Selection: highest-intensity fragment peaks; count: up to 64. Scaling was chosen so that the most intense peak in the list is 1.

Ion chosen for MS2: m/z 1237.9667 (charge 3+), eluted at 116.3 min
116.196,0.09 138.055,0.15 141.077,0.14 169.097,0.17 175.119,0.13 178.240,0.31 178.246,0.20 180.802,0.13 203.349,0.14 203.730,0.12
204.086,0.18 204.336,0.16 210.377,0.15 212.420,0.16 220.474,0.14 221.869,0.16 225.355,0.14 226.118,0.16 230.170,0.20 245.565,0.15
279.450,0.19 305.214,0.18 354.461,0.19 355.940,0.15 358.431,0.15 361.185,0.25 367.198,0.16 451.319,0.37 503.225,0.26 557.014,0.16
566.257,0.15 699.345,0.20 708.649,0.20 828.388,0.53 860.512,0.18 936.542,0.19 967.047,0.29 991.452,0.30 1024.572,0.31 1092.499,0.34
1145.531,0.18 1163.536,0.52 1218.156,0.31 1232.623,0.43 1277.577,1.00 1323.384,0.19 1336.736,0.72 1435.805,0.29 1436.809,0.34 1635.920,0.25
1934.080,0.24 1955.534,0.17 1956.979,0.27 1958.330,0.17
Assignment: (tmtpro)-SC(cam)FEYTANPAGYNPSISIVGTLEAEK(tmtpro)ER
Confidence: fairly high, 90%
Modified residues: a TMTpro tag on the N-terminus, carbamidomethylation on C2 and a TMTpro tag on K26
Chemical formula: C151[13C]14H257N37[15N]4O53S
Mass error: +1.0 ppm
Cleavages seen: 12 of 27
Organism: Homo sapiens
Order not shown by the fragments: S1-F3, P9-N13, P14-I16, S17-I18, G20-E23, A24-E27
Peak annotations:
116.196,0.09[none] 138.055,0.15[none] 141.077,0.14[none] 169.097,0.17[int PA] 175.119,0.13[y1] 178.240,0.31[none] 178.246,0.20[none] 180.802,0.13[none] 203.349,0.14[none] 203.730,0.12[none]
204.086,0.18[none] 204.336,0.16[none] 210.377,0.15[none] 212.420,0.16[none] 220.474,0.14[none] 221.869,0.16[none] 225.355,0.14[none] 226.118,0.16[int PAG] 230.170,0.20[none] 245.565,0.15[none]
279.450,0.19[none] 305.214,0.18[tag ion] 354.461,0.19[none] 355.940,0.15[none] 358.431,0.15[none] 361.185,0.25[none] 367.198,0.16[none] 451.319,0.37[none] 503.225,0.26[int PAGYN] 557.014,0.16[none]
566.257,0.15[none] 699.345,0.20[b3] 708.649,0.20[none] 828.388,0.53[b4] 860.512,0.18[none] 936.542,0.19[y5] 967.047,0.29[y15++] 991.452,0.30[b5] 1024.572,0.31[none] 1092.499,0.34[b6]
1145.531,0.18[b7-H2O] 1163.536,0.52[b7] 1218.156,0.31[y20++] 1232.623,0.43[none] 1277.577,1.00[b8] 1323.384,0.19[none] 1336.736,0.72[y9] 1435.805,0.29[y10] 1436.809,0.34[y10 iso1] 1635.920,0.25[y12]
1934.080,0.24[none] 1955.534,0.17[none] 1956.979,0.27[none] 1958.330,0.17[none]

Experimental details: The sample analysed here came from Homo sapiens. The study asks how threonine and the tRNA t6A-modifying enzyme YRDC support elevated translation in glioblastoma stem cells. Proteomes of patient-derived glioblastoma stem cells grown in control or threonine-altered medium were compared using multiplexed TMTpro labelling. Experimental condition: strain: GSC456; material: glioblastoma stem cells; health: glioblastoma; fraction: 04. Protease for the digest: trypsin. The measurements used Orbitrap Fusion Lumos as the mass spectrometer and HCD for fragmentation.